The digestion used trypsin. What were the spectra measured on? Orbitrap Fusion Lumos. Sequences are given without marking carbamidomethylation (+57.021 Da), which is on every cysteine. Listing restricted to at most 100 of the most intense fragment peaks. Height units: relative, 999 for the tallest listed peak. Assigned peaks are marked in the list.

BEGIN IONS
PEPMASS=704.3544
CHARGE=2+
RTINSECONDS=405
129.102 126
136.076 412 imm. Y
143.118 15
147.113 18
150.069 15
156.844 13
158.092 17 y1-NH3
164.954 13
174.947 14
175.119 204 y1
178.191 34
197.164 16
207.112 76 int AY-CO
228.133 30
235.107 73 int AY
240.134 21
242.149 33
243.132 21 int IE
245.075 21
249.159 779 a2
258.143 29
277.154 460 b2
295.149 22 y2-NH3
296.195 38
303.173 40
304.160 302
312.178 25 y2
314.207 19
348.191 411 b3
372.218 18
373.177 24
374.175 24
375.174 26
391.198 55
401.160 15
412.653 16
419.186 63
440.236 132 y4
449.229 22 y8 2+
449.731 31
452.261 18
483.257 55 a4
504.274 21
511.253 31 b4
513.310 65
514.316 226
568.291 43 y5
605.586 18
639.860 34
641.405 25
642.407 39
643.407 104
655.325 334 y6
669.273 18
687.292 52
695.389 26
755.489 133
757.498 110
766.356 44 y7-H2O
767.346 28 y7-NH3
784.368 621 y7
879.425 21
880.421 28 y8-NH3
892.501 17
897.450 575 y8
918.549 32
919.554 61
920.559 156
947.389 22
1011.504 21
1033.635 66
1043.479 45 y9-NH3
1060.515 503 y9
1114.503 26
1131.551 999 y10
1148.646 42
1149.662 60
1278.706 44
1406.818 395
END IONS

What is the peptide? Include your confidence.
1. YIAYIESQGAHR, 99%